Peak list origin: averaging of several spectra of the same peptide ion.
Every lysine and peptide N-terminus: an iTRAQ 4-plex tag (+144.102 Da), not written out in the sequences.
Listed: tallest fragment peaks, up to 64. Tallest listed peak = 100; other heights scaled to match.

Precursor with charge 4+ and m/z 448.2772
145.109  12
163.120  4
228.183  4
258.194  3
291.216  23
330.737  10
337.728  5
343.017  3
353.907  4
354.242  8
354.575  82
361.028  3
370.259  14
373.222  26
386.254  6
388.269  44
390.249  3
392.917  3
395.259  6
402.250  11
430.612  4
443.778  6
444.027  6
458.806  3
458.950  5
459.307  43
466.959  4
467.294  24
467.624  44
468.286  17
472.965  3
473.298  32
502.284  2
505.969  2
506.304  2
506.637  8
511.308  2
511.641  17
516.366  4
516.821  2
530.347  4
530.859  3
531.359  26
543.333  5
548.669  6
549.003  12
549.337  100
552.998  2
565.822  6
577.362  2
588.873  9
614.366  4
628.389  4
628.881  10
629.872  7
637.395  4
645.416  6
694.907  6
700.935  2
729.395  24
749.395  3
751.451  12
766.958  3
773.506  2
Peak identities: 291.22 -> y_1, 388.27 -> y_2, 330.74 -> y_3++, 395.26 -> y_4++, 531.36 -> y_5++, 354.58 -> y_5+++, 588.87 -> y_6++, 392.92 -> y_6+++, 645.42 -> y_7++, 430.61 -> y_7+++, 473.30 -> y_8+++, 766.96 -> y_9++, 511.64 -> y_9+++, 258.19 -> b_1, 373.22 -> b_2, 614.37 -> b_4, 729.40 -> b_5, 565.82 -> b_7++, 468.29 -> b_8+++, 370.26 -> y_2-H2O, 386.25 -> y_4-H2O++, 700.94 -> y_8-NH3++, 443.78 -> precursor-H2O++++, 444.03 -> precursor-NH3++++, 402.25 -> int KE, 145.11 -> tag ion
Peptide: LDQLDKEKPK
Confidence: 99%
Modified residues: only the fixed ones | Chemical formula: C69[13C]12H140N18[15N]4O22 | Cleavages seen: 9 of 9 | Taxon: Plasmodium falciparum | Stretches of unproven order: none

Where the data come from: Species sampled: Plasmodium falciparum. Fragmentation by HCD.